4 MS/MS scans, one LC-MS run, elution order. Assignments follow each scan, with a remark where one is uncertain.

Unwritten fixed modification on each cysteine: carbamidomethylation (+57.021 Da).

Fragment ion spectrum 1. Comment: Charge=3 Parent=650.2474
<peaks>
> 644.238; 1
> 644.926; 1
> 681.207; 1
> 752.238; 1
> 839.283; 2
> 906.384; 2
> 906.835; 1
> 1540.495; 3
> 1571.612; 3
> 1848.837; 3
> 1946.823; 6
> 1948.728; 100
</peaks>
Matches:
1. HY(ph)NGEAYEDDEHHPR 90%
Peak assignments: 681.21 is b5+ | 752.24 is b6+ | 1540.50 is b12+ | 839.28 is b13++ | 644.24 is parent-H2O+++ | 1948.73 is parent+

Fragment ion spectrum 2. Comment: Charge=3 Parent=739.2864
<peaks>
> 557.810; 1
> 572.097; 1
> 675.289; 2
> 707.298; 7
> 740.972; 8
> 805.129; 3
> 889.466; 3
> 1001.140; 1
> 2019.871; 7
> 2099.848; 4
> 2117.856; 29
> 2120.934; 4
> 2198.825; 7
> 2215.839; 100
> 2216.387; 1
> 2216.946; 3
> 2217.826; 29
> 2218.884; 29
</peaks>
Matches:
1. DNSNS(ph)DS(ph)EGEDRRPAGPPR 20%
2. DNS(ph)NSDS(ph)EGEDRRPAGPPR 20%
3. DNS(ph)NS(ph)DSEGEDRRPAGPPR 20%
Peak assignments for the first candidate: 2215.84 is parent+

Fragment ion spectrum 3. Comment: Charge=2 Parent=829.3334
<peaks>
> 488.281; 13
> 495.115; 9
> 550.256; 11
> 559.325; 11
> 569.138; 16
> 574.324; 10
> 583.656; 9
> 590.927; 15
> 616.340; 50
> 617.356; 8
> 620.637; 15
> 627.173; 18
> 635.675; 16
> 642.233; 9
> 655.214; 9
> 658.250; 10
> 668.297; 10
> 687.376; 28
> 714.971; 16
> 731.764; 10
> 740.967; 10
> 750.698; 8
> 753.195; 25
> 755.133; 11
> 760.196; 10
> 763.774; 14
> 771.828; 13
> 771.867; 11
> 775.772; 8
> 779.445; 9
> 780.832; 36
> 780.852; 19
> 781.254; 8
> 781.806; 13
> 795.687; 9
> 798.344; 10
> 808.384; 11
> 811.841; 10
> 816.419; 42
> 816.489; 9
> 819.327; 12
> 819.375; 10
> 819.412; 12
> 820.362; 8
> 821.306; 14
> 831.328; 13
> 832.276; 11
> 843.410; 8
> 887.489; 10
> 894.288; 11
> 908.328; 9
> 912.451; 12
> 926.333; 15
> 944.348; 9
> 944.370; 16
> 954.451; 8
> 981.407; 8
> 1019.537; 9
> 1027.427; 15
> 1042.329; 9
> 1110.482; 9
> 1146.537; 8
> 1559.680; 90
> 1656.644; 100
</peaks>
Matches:
1. ESES(ph)EEAEAGAAELR 55%
2. ES(ph)ESEEAEAGAAELR 35%
Peak assignments for the first candidate: 488.28 is y4+ | 559.33 is y5+ | 616.34 is y6+ | 687.38 is y7+ | 816.42 is y8+ | 1042.33 is b9+ | 495.12 is b4-H2O+ | 753.20 is b6-H2O+ | 944.35 is b9-H3PO4+

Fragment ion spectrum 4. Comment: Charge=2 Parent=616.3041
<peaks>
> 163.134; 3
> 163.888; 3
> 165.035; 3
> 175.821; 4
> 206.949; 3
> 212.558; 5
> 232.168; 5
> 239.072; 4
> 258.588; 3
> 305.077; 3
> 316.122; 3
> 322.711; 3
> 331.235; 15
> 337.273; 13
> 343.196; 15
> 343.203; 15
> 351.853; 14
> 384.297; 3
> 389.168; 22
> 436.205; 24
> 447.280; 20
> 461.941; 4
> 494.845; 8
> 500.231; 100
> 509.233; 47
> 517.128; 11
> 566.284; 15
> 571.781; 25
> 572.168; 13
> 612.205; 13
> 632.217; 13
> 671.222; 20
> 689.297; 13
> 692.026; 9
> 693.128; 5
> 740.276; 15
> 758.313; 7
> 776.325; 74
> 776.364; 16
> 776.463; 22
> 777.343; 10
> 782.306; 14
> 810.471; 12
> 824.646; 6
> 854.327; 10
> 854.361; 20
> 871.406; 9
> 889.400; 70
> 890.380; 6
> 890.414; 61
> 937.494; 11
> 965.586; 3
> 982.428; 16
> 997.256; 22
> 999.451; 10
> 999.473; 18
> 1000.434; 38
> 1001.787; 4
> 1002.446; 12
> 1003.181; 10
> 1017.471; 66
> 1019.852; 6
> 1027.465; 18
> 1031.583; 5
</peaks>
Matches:
1. TLQISY(ph)DALK 99%
Peak assignments: 331.24 is y3+ | 689.30 is y5+ | 776.33 is y6+ | 889.40 is y7+ | 1017.47 is y8+ | 509.23 is y8++ | 343.20 is b3+ | 758.31 is y6-H2O+ | 871.41 is y7-H2O+ | 436.21 is y7-H2O++ | 999.45 is y8-H2O+ | 1000.43 is y8-NH3+ | 500.23 is y8-H2O++

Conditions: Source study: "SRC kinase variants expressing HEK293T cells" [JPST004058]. Sample organism: Homo sapiens. HEK293T cells expressing GFP-fused SRC kinase domain variants were compared with GFP-only control cells. Phosphopeptides were enriched and analysed by phosphoproteomics to study the effects of the variants. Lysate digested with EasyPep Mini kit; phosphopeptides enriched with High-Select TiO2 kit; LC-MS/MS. Experimental condition: strain: HEK293T; material: cell lysate; extract: TiO2 phosphopeptide enrichment. Protease used: trypsin.